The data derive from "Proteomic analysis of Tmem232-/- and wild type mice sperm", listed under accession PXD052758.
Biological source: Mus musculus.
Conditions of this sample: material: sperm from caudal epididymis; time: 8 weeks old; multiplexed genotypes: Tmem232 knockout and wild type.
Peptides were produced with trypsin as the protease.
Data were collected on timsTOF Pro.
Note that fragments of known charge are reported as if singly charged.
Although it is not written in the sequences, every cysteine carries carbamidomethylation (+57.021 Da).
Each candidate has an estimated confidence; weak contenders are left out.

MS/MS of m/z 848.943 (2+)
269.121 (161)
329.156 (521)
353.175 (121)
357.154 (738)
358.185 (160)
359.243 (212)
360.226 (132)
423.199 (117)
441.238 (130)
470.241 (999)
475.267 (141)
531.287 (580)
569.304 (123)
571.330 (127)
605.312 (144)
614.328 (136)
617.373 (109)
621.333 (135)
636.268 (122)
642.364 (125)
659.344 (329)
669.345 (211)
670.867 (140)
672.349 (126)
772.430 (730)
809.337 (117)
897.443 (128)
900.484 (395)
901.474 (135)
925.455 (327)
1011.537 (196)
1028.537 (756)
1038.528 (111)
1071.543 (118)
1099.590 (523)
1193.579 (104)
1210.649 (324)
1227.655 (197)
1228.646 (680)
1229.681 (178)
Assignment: [Acetyl]-AGWIQAQQLQGDALR (99%)
PTMs: acetylation on the N-terminus | Chemical formula: C74H117N23O23 | Matched intensity: 67% | Bond coverage: 9 of 14 | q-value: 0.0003 | Precursor neutral mass: 1695.871 Da | Residues whose order the peaks leave open: A1-W3, G11-D12, A13-R15
Peak annotations: a3 at 329.16, b3 at 357.15, y3 at 359.24, b4 at 470.24, y5 at 531.29, y11-H2O++ at 605.31, y11++ at 614.33, y6 at 659.34, b6 at 669.35, y12++ at 670.87, y7 at 772.43, y8 at 900.48, b8 at 925.46, y9-NH3 at 1011.54, y9 at 1028.54, b9 at 1038.53, y10 at 1099.59, y11 at 1227.66